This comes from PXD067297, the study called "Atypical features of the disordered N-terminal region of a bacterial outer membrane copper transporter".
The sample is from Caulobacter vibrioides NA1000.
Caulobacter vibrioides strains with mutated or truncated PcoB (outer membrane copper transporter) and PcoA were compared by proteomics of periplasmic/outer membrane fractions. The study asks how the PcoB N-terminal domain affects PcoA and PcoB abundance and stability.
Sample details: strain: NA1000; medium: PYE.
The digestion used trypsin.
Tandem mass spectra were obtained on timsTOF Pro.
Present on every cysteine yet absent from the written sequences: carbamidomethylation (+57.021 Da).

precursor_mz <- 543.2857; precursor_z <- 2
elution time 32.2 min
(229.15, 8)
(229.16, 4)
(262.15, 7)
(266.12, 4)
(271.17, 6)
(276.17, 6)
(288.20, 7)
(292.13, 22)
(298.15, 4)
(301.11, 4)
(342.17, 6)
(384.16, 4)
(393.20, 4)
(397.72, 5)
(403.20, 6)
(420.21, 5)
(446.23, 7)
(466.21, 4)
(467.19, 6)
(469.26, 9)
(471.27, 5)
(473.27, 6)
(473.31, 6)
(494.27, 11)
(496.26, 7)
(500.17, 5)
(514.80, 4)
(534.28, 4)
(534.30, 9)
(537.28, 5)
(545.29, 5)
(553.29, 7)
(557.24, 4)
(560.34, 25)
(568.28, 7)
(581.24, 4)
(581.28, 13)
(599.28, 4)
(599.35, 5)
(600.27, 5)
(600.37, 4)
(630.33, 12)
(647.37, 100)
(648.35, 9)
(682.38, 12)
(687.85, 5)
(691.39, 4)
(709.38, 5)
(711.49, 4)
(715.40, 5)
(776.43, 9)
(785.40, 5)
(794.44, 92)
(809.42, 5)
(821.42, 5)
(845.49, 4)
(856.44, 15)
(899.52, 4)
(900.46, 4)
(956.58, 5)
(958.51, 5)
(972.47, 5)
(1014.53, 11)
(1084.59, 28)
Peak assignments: 473.31 y5, 560.34 y6 +S, 647.37 y7 +S, 794.44 y8 +F, 397.72 y8^2, 1014.53 y10 +GY, 292.13 b3 +AGY, 630.33 y7-NH3, 776.43 y8-H2O, 534.28 precursor-H2O^2
Candidates, best first:
1. AGYFSSVGGLK | confident
Modifications: none
Elemental formula: C50H76N12O15
Calculated mass: 1084.5553 Da
Error: +1.4 ppm
Source protein: Secreted protease sapA (sapA, A0A0H3C6K3)
Neutral mass: 1084.557 Da